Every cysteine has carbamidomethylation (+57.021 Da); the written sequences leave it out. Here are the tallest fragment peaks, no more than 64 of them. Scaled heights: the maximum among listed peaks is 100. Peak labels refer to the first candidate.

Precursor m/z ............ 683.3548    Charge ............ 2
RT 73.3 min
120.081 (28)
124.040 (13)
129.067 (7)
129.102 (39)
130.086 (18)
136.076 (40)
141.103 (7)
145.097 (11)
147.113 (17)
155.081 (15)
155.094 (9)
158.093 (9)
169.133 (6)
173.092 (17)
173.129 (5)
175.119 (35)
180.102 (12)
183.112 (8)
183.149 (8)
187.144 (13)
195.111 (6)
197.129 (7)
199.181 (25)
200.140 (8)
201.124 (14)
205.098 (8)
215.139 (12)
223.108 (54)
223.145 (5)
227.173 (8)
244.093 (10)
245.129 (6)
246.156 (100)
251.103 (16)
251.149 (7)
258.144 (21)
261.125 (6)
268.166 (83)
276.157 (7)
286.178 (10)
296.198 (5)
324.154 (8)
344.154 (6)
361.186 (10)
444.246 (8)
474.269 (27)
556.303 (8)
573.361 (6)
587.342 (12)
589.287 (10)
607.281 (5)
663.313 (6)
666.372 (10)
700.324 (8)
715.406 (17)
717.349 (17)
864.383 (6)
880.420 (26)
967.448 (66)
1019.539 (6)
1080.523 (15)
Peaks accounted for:
* 175.119 = y1
* 246.156 = y2
* 361.186 = y3
* 474.269 = y4
* 589.287 = y5
* 717.349 = y6
* 880.420 = y7
* 967.448 = y8
* 1080.523 = y9
* 173.092 = b2
* 286.178 = b3
* 158.093 = y1-NH3
* 344.154 = y3-NH3
* 700.324 = y6-NH3
* 155.081 = b2-H2O
* 268.166 = b3-H2O
* 145.097 = a2
* 173.129 = int(IS-CO)
* 183.112 = int(IS-H2O)
* 187.144 = int(TL-CO)
* 197.129 = int(TL-H2O)
* 199.181 = int(LI-CO)
* 201.124 = int(IS)
* 215.139 = int(TL)
* 223.108 = int(SY-CO)
* 227.173 = int(LI)
* 244.093 = int(QD)
* 251.103 = int(SY)
* 136.076 = immonium Y
Hits:
- ATLISYQDIDAR 99%
PTMs: none
Formula: C59H96N16O21
Theoretical neutral mass: 1364.6936 Da
Precursor error: +1.1 ppm
Explained intensity: 67%
Measured neutral mass: 1364.695 Da

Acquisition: Species in the dataset: Candida albicans and Proteus mirabilis HI4320. Sample details: strain: HI4320; medium: KBM cell culture medium; treatment: none (unconditioned medium); time: 5 h. Proteolysis was carried out with trypsin. Source instrument: Q Exactive HF.